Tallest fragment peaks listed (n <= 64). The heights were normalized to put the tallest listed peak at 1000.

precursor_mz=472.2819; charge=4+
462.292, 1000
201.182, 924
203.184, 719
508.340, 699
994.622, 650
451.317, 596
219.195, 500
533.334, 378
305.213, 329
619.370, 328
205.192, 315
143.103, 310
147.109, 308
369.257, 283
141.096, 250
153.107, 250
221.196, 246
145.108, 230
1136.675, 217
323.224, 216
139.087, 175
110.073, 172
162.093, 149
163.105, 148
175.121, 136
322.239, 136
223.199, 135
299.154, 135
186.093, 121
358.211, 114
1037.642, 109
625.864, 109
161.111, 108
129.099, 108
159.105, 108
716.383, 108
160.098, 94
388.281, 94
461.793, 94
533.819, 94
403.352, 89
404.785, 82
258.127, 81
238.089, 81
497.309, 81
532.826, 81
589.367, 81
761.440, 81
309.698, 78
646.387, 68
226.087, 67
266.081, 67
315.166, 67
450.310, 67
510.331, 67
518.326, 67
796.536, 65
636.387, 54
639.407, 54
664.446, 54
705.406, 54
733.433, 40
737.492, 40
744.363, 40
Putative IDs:
- (+304.21)-K(+304.21)ADAAANQGK(+304.21)	very high, 99%
Modified residues: an iTRAQ 8-plex tag on the N-terminus, an iTRAQ 8-plex tag on K1 and an iTRAQ 8-plex tag on K10; Formula: C60[13C]21H140N23[15N]3O24; Matched intensity: 37%; Bonds covered: 9 of 9; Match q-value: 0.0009; Protein match: Ribosome-binding protein 1 (RRBP1, Q9P2E9); Protein's organism: Homo sapiens; Precursor neutral mass: 1885.098 Da; Order taken from the database: none
Assigned peaks: 451.317 y1; 508.340 y2; 636.387 y3; 369.257 b1^2; 404.785 b2^2; 462.292 b3^2; 994.622 b4; 533.334 b5^2; 1136.675 b6; 625.864 b7^2; 619.370 y3-17; 305.213 whole tag

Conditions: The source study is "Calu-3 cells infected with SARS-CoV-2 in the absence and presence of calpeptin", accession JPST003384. Sample species: Homo sapiens. Conditions of this sample: strain: Calu-3; material: cells. Peptides were generated by digestion with trypsin. Tandem mass spectra were obtained on TripleTOF 5600.